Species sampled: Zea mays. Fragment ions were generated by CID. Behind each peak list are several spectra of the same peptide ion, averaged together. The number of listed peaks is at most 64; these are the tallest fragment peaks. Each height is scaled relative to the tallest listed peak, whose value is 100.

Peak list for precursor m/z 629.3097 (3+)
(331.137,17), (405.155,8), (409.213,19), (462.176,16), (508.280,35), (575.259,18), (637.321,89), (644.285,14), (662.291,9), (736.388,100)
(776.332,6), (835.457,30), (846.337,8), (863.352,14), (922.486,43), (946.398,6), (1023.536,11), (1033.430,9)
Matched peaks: {"409.21": "y3+", "508.28": "y4+", "637.32": "y5+", "736.39": "y6+", "835.46": "y7+", "922.49": "y8+", "1023.54": "y9+", "331.14": "b3+", "462.18": "b4+", "575.26": "b5+", "662.29": "b6+", "776.33": "b7+", "644.29": "b6-H2O+", "846.34": "b8-NH3+", "946.40": "b9-H2O+", "1033.43": "b10-H2O+", "405.16": "int(C(cam)MI)"}
Proposed sequence: AVC(cam)MISNSTSVVEVFSR 0.99
Modifications: carbamidomethylation on C3
Chemical formula: C79H132N22O27S2
Calculated mass: 1884.9074 Da
Intensity explained: 97%
Backbone bonds with an ion: 12 of 16